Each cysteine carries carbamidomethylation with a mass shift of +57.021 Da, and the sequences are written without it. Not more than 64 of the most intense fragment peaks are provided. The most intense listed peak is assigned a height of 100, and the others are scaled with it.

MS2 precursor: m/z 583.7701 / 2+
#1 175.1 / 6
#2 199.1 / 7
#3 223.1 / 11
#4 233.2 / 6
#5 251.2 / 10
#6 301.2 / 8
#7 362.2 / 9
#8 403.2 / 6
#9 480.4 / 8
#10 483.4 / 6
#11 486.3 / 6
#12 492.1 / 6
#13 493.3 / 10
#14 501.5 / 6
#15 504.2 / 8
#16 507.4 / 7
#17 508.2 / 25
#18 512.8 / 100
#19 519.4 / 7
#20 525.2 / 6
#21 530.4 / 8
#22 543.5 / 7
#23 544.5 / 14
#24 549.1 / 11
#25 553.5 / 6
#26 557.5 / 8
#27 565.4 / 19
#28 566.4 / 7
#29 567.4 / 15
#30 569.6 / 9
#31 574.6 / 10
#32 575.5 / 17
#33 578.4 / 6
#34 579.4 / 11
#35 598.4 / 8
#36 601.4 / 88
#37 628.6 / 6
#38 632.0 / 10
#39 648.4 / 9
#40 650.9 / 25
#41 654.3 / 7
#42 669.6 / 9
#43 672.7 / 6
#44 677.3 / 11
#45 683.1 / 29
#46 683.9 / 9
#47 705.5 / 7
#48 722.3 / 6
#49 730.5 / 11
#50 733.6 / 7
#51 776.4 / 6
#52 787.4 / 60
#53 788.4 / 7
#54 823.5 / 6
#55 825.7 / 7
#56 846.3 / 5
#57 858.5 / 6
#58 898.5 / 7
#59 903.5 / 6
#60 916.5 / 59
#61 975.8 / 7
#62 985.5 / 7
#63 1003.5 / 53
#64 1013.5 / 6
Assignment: YSEGEPSLER
Conf.: confident, 99%
Modifications: none | Chemical formula: C49H75N13O20 | Theoretical neutral mass: 1165.5251 Da | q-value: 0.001 | Neutral mass: 1165.526 Da | Residues the ladder does not order: S7-E9
Identified fragments:
#1 175.1 / 6 = y1
#2 199.1 / 7 = ?
#3 223.1 / 11 = a2
#4 233.2 / 6 = b2-H2O
#5 251.2 / 10 = b2
#6 301.2 / 8 = y5(2+)
#7 362.2 / 9 = b3-H2O
#8 403.2 / 6 = ?
#9 480.4 / 8 = ?
#10 483.4 / 6 = ?
#11 486.3 / 6 = y4-H2O
#12 492.1 / 6 = ?
#13 493.3 / 10 = y9-H2O(2+)
#14 501.5 / 6 = ?
#15 504.2 / 8 = y4
#16 507.4 / 7 = ?
#17 508.2 / 25 = ?
#18 512.8 / 100 = ?
#19 519.4 / 7 = ?
#20 525.2 / 6 = ?
#21 530.4 / 8 = ?
#22 543.5 / 7 = ?
#23 544.5 / 14 = ?
#24 549.1 / 11 = ?
#25 553.5 / 6 = ?
#26 557.5 / 8 = ?
#27 565.4 / 19 = ?
#28 566.4 / 7 = ?
#29 567.4 / 15 = ?
#30 569.6 / 9 = ?
#31 574.6 / 10 = prec-H2O(2+)
#32 575.5 / 17 = ?
#33 578.4 / 6 = ?
#34 579.4 / 11 = ?
#35 598.4 / 8 = ?
#36 601.4 / 88 = y5
#37 628.6 / 6 = ?
#38 632.0 / 10 = ?
#39 648.4 / 9 = ?
#40 650.9 / 25 = ?
#41 654.3 / 7 = ?
#42 669.6 / 9 = ?
#43 672.7 / 6 = ?
#44 677.3 / 11 = ?
#45 683.1 / 29 = ?
#46 683.9 / 9 = ?
#47 705.5 / 7 = ?
#48 722.3 / 6 = a7
#49 730.5 / 11 = y6
#50 733.6 / 7 = ?
#51 776.4 / 6 = ?
#52 787.4 / 60 = y7
#53 788.4 / 7 = y7 13C
#54 823.5 / 6 = ?
#55 825.7 / 7 = ?
#56 846.3 / 5 = ?
#57 858.5 / 6 = ?
#58 898.5 / 7 = y8-H2O
#59 903.5 / 6 = ?
#60 916.5 / 59 = y8
#61 975.8 / 7 = ?
#62 985.5 / 7 = y9-H2O
#63 1003.5 / 53 = y9
#64 1013.5 / 6 = ?

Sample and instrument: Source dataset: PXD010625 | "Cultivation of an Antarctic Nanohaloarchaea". Conditions of this sample: run type: fraction series; organism: Candidatus Nanohaloarchaeum antarcticus with Halorubrum lacusprofundi (enrichment co-culture); material: cells (whole cell protein extract); extract: SDS-PAGE gel slice, in-gel trypsin digest; fraction: gel slice 95-175 kDa. Cleavage enzyme: trypsin. Tandem mass spectra were obtained on Orbitrap Fusion Lumos. Fragments were measured at unit resolution, so match them within 0.5 m/z.